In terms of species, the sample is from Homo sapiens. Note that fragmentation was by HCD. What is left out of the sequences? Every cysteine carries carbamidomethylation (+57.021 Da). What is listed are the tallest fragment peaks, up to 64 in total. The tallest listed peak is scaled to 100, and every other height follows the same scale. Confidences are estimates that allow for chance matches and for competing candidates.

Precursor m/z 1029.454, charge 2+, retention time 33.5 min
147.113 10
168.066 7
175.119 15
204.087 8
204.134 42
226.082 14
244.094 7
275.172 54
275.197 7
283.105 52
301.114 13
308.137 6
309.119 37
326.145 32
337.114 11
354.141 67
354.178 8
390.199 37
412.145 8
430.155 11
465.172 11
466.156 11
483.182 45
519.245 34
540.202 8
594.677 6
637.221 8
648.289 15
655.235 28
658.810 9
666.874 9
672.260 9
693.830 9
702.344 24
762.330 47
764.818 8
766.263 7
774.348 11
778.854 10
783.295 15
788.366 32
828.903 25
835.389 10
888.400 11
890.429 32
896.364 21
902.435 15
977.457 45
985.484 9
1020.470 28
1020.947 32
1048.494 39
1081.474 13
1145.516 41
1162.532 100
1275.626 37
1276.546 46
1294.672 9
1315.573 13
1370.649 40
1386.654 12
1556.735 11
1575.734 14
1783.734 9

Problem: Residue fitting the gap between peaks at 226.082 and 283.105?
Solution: Observed difference: 57.023. Matching residue: glycine (G). Residue mass: 57.021.

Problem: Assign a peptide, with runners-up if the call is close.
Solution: (-17.03)-QNGAEGDQINASKNEEDAGK
Estimated confidence: 0.99

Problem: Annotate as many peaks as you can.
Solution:
- y1+ +K, 147.113
- y2+ +G, 204.134
- y3+ +A, 275.172
- y4+ +D, 390.199
- y5+ +E, 519.245
- y6+ +E, 648.289
- y7+ +N, 762.330
- y8+ +K, 890.429
- y9+ +S, 977.457
- y10+ +A, 1048.494
- y11+ +N, 1162.532
- y12+ +I, 1275.626
- y13++ +Q, 702.344
- y15+ +GD, 1575.734
- y15++, 788.366
- y17++ +AE, 888.400
- b2+ +(-17.03)-QN, 226.082
- b3+ +G, 283.105
- b4+ +A, 354.141
- b5+ +E, 483.182
- b6+ +G, 540.202
- b7+ +D, 655.235
- b8+ +Q, 783.295
- b9+ +I, 896.364
- b11+ +NA, 1081.474
- b17+, 1783.734
- y11-NH3+, 1145.516
- y13-NH3+, 1386.654
- y13-NH3++, 693.830
- b4-NH3+, 337.114
- b5-H2O+, 465.172
- b5-NH3+, 466.156
- b7-H2O+, 637.221
- b8-NH3+, 766.263
- a4+, 326.145
- prec-NH3++, 1020.947
- int DQ, 244.094
- int GDQ, 301.114
- int EGDQ, 430.155

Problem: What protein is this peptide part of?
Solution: Heterogeneous nuclear ribonucleoprotein A/B (HNRNPAB, Q99729), residues 51 to 70.

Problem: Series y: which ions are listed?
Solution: y1, y2, y3, y4, y5, y6, y7, y8, y9, y10, y11, y12, y13, y15 and y17.